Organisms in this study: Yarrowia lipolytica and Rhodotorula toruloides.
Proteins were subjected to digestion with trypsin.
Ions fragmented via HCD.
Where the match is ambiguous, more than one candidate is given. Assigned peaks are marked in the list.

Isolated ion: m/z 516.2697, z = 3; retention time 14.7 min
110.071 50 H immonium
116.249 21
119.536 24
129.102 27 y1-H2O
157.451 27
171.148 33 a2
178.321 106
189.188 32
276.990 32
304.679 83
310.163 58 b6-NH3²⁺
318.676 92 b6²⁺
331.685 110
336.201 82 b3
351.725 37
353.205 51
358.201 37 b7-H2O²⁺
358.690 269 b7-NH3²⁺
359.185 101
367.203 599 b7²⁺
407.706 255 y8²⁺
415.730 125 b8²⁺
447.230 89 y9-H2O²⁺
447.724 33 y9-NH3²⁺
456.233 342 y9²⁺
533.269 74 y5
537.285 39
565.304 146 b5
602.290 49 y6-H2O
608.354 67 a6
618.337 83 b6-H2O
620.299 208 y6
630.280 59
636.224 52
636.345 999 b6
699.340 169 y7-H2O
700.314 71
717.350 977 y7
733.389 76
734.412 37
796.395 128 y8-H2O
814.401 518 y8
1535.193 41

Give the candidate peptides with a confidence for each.
VVHTQAPPPSASNNK
Conf.: 0.99

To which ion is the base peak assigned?
The ion observed at m/z 636.345 is b6. It represents the first 6 residues (VVHTQA), charge 1+.

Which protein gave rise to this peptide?
RHTO0S10e04896g1_1 (RHTO0S_10e04896g, A0A061B6S8, Rhodotorula toruloides), residues 340 to 354 (other genes whose proteins hold it: 2).

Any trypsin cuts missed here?
Zero missed sites.